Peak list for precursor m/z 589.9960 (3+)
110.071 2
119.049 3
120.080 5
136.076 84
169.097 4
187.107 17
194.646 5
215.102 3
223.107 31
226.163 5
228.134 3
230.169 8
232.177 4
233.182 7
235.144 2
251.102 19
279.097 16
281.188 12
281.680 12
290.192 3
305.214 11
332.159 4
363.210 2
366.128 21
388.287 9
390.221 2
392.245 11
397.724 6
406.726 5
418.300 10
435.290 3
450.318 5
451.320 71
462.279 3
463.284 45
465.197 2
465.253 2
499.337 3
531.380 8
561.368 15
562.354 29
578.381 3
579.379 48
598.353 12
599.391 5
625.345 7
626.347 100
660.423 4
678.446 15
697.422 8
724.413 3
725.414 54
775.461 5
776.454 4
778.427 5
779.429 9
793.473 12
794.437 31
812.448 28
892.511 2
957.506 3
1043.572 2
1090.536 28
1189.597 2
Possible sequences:
1. [+304.2071]-SAYVSYDVQK[+304.2071]: 99%
Mods: a TMTpro tag on the N-terminus and a TMTpro tag on K10 | Theoretical neutral mass: 1766.9700 Da | Precursor error: -2.2 ppm | Protein match: Transmembrane protein 106B (TMEM106B, Q9NUM4) | Residues: 130-139 | Order not shown by the fragments: none
Assignments: 626.35 is b3; 136.08 is imm. Y; 451.32 is y1; 725.41 is b4; 579.38 is y2; 463.28 is b2; 223.11 is SY-28 internal; 794.44 is b5-18; 562.35 is y2-17; 812.45 is b5; 1090.54 is b7; 366.13 is SYD internal; 251.10 is SY internal; 187.11 is VS internal; 279.10 is YD internal; 561.37 is y2-18; 678.45 is y3; 598.35 is a3; 793.47 is y4; 281.68 is y2-17^2+; 305.21 is tag ion; 392.25 is b1; 697.42 is a4; 226.16 is y1^2+; 775.46 is y4-18; 776.45 is y4-17; 169.10 is VS-18 internal; 435.29 is a2; 228.13 is VQ internal; 215.10 is DV internal; 290.19 is y2^2+; 957.51 is b6-18; 465.20 is VSYD internal; 1043.57 is y6; 1189.60 is b8

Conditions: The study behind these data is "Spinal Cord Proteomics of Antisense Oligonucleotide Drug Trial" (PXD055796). The sample was obtained from Homo sapiens. Sample conditions: run type: fraction series; material: spinal cord tissue; extract: high-pH reversed-phase peptide fraction; fraction: 86. Protein digestion was performed with trypsin. Note that the data were acquired on Orbitrap Astral with HCD fragmentation.